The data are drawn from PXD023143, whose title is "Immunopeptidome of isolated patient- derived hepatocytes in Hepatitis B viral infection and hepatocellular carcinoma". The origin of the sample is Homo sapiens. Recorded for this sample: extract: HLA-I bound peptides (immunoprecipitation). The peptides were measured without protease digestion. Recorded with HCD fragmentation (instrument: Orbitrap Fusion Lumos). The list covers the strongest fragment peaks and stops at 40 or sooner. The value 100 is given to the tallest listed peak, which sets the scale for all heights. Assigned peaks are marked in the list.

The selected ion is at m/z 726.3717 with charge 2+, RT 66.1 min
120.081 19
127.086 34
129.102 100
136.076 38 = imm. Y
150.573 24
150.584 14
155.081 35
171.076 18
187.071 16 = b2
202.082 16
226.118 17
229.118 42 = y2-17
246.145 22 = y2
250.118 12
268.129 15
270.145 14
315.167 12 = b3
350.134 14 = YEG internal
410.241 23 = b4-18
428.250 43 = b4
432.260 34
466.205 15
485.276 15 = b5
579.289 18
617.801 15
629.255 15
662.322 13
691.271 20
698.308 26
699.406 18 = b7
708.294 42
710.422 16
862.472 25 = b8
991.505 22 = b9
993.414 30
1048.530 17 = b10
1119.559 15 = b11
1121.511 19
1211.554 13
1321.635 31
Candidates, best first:
#1 DAKIGTIYEGASNI, probability 99%
PTMs: none; Formula: C63H102N16O23; Monoisotopic mass: 1450.7304 Da; Intensity explained: 34%; From protein: Short/branched chain specific acyl-CoA dehydrogenase, mitochondrial (ACADSB, P45954); Location: 406-419; Species: Homo sapiens; Measured neutral mass: 1450.729 Da; Residues the ladder does not order: D1-A2, T6-I7, N13-I14